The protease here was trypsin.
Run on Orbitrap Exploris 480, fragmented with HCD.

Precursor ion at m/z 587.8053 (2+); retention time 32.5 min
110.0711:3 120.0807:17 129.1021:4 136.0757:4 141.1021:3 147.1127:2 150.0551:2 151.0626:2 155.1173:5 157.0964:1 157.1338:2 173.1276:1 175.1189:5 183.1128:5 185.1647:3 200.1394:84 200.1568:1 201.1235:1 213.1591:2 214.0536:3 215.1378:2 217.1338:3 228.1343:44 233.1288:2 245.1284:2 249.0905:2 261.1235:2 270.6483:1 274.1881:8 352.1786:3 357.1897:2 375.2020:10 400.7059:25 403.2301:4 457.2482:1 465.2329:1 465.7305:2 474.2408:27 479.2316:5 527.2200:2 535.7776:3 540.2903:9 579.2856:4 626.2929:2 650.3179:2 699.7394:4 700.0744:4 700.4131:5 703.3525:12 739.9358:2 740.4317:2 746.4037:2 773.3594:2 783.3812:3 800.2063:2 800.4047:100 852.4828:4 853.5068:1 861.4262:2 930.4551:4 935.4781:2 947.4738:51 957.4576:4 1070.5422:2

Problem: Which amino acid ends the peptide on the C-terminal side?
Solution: Arginine [R].

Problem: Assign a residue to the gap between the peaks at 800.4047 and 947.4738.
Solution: Peak-to-peak difference 147.0691; matches phenylalanine (F), residue mass 147.0684.

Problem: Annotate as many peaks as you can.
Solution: Imm-H (110.0711); Imm-F (120.0807); Imm-Y (136.0757); y1 (175.1189); a2 (200.1394); internal-FP-CO (217.1338); b2 (228.1343); internal-PY-CO (233.1288); internal-FP (245.1284); internal-PY (261.1235); y4++ (270.6483); y2 (274.1881); y5++ (352.1786); b3-H2O (357.1897); b3 (375.2020); y6++ (400.7059); y3 (403.2301); y7-H2O++ (465.2329); y7-NH3++ (465.7305); y7++ (474.2408); y4 (540.2903); precursor-NH3++ (579.2856); internal-PYHEV (626.2929); y5 (703.3525); y6-NH3 (783.3812); y6 (800.4047); y7-NH3 (930.4551); y7 (947.4738)

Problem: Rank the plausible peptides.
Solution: NIFPYHEVR
Est. probability: 99%

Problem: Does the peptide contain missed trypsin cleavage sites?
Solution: No missed sites.

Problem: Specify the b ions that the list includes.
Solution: b2 and b3.

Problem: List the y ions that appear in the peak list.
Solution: y1, y2, y3, y4, y5, y6 and y7.

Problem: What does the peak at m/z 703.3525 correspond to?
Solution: The signal at m/z 703.3525 corresponds to y5, namely the last 5 residues (YHEVR), charge 1+.